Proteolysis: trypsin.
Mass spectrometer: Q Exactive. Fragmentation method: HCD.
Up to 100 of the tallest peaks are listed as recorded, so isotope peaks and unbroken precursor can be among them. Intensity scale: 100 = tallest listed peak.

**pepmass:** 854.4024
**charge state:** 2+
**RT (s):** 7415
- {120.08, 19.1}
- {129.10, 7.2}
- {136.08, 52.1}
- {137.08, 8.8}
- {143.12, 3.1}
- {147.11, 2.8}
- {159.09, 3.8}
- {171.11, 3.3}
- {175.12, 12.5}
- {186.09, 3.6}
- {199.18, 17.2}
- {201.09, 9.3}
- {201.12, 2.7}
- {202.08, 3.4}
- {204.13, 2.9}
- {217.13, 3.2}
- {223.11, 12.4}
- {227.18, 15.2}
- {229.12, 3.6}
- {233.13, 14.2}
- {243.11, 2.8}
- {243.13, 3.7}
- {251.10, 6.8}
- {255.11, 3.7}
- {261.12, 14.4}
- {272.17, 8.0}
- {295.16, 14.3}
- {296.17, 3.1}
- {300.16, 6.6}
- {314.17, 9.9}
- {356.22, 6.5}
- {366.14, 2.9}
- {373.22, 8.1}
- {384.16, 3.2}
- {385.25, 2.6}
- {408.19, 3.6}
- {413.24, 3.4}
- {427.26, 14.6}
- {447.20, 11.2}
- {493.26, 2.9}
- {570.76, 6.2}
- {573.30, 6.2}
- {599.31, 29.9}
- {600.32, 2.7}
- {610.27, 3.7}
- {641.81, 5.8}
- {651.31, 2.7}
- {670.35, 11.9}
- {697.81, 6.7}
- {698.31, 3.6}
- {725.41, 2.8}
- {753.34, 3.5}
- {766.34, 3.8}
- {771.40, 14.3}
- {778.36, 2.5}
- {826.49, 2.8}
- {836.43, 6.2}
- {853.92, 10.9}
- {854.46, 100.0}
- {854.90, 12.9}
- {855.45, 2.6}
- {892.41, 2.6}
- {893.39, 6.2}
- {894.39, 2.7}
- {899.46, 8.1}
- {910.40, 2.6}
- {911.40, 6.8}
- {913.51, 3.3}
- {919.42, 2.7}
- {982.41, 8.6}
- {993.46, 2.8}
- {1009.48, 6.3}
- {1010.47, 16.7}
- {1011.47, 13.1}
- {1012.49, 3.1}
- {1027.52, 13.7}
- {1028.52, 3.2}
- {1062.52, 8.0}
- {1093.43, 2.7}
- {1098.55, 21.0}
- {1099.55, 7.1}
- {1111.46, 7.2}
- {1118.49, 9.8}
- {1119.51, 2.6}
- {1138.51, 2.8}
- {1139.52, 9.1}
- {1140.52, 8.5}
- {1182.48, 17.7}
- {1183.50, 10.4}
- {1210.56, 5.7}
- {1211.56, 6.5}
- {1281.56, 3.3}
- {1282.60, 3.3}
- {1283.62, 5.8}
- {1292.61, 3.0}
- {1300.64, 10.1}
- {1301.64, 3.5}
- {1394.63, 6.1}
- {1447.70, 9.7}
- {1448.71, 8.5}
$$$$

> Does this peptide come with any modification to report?
Yes, it is modified: oxidation on M13.

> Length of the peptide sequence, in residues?
15 amino acid residues.

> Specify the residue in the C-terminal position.
The residue is lysine (K).

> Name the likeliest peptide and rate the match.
{"LLEAVAETDDDLM(ox)EK": 0.99}

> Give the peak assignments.
1182.48 [y_10] | 199.18 [a_2] | 227.18 [b_2] | 427.26 [b_4] | 1118.49 [y_10-CH4SO] | 982.41 [y_8] | 129.10 [y_1-H2O] | 1111.46 [y_9] | 356.22 [b_3] | 766.34 [y_6] | 1281.56 [y_11] | 147.11 [y_1] | 651.31 [y_5] | 1093.43 [y_9-H2O] | 1119.51 [y_10-CH4SO iso1]

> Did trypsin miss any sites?
Zero missed sites.

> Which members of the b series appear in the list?
b2, b3 and b4.